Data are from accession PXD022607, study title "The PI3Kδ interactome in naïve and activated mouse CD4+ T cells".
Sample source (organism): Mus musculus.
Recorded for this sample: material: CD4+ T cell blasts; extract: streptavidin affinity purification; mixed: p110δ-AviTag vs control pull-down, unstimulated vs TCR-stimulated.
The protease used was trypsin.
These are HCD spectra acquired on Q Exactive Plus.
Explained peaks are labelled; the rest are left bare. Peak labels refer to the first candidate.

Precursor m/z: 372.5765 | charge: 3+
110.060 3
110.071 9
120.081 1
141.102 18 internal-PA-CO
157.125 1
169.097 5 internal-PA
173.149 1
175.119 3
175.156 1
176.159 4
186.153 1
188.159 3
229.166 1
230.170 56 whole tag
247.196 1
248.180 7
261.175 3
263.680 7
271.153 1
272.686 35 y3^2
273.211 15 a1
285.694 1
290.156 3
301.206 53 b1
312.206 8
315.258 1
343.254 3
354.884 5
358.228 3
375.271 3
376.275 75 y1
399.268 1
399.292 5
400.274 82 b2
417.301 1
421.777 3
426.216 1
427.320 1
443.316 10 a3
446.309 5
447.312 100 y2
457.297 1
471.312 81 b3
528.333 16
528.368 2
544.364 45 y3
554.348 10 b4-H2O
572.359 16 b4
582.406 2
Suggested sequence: [TMT6plex]-AVATPAK[TMT6plex] - near certain, 98%
Chemical formula: C45[13C]8H92N10[15N]2O13 | Theoretical neutral mass: 1114.7116 Da | Backbone bonds with an ion: 6 of 6 | Source protein: Nucleolin (Ncl, P09405) | Protein's organism: Mus musculus | Residues the ladder does not order: none